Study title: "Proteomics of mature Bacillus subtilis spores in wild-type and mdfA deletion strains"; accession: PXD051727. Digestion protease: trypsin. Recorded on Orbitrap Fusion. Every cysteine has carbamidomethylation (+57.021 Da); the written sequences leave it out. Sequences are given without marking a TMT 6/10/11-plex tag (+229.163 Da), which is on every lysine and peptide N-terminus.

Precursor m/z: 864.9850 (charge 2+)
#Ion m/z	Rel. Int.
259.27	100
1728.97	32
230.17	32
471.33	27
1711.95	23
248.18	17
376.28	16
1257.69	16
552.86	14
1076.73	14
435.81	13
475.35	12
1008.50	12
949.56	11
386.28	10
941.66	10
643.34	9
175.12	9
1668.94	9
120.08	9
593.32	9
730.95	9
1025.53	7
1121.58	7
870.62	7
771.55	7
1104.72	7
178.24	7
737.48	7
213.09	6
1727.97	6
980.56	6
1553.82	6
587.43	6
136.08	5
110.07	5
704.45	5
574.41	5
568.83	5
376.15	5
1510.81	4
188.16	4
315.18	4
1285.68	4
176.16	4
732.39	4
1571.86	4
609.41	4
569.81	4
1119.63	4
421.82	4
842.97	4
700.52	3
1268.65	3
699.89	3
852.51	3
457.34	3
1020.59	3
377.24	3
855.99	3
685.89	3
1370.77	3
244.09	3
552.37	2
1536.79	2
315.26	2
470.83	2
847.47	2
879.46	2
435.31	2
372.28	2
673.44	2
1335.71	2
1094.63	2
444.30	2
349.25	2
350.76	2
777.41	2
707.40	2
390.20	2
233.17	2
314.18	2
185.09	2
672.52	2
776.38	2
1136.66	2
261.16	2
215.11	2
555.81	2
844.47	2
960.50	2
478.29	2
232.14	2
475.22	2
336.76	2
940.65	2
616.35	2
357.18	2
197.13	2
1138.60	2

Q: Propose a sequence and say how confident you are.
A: FTDRFELFIVGR
Est. probability: 99%

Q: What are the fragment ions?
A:
- immonium F, 120.08
- y1, 175.12
- y2-NH3, 215.11
- cleaved tag, 230.17
- y2, 232.14
- y3-NH3, 314.18
- a1, 349.25
- b1, 377.24
- y4, 444.30
- b2, 478.29
- y9++, 568.83
- b7++, 569.81
- b3, 593.32
- b8++, 643.34
- b9++, 699.89
- y6, 704.45
- b4-NH3, 732.39
- prec-H2O++, 855.99
- b5-NH3, 879.46
- y8, 980.56
- b6-NH3, 1008.50
- b6, 1025.53
- y9-NH3, 1119.63
- b7-NH3, 1121.58
- y9, 1136.66
- a8, 1257.69
- b8-NH3, 1268.65
- b8, 1285.68
- y11-NH3, 1335.71
- prec, 1728.97

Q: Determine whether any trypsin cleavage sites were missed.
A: 1: after R4.

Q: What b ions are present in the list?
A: b1, b2, b3, b6, b7, b8 and b9.

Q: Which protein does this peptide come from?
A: Lysine--tRNA ligase (lysS, P37477), residues 405 to 416.

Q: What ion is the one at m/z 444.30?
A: The peak at m/z 444.30 belongs to y4, i.e. the last 4 residues (IVGR), charge 1+.